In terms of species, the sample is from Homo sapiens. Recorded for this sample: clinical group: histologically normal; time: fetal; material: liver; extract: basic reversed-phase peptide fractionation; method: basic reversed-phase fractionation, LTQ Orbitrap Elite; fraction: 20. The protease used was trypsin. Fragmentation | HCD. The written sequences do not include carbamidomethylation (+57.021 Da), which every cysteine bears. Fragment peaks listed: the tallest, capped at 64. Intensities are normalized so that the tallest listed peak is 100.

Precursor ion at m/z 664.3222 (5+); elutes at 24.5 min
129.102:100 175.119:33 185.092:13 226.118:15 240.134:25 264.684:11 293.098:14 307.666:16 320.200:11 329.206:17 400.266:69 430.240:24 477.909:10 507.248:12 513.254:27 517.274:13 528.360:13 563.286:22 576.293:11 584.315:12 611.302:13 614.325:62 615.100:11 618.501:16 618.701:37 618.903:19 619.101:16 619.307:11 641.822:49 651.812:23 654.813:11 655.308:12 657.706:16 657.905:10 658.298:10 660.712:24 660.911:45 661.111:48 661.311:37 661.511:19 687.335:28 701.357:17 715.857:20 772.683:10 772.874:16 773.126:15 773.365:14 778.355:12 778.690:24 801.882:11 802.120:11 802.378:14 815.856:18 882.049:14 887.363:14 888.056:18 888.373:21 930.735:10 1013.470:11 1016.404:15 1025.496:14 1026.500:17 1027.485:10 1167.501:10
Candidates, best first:
* NDWRDAEENKKEDKEKEEEEEEKPKR	0.90
Modifications: none
Theoretical neutral mass: 3316.5444 Da
Explained intensity: 43%
Bond coverage: 11 of 25
Protein: Caldesmon (CALD1, Q05682)
Protein's organism: Homo sapiens
Neutral mass: 3316.575 Da
Order not fixed by the main ion series: N1-D2, W3-E7, N9-K10, K11-D13, K14-E15, P24-K25
Marked peaks: 175.119 y1 +R, 400.266 y3 +PK, 528.360 y4 +K, 264.684 y4^2, 329.206 y5^2 +E, 651.812 y10^2, 715.857 y11^2 +K, 563.286 y13^3 +KE, 687.335 y16^3 +KED, 618.501 y24^5, 887.363 b7, 1016.404 b8 +E, 815.856 b13^2, 930.735 b22^3, 320.200 y5-H2O^2, 660.712 precursor-H2O^5, 660.911 precursor-NH3^5, 618.701 y24^5 iso1, 618.903 y24^5 iso2, 619.101 y24^5 iso3, 661.111 precursor-NH3^5 iso1, 661.311 precursor-NH3^5 iso2, 661.511 precursor-NH3^5 iso3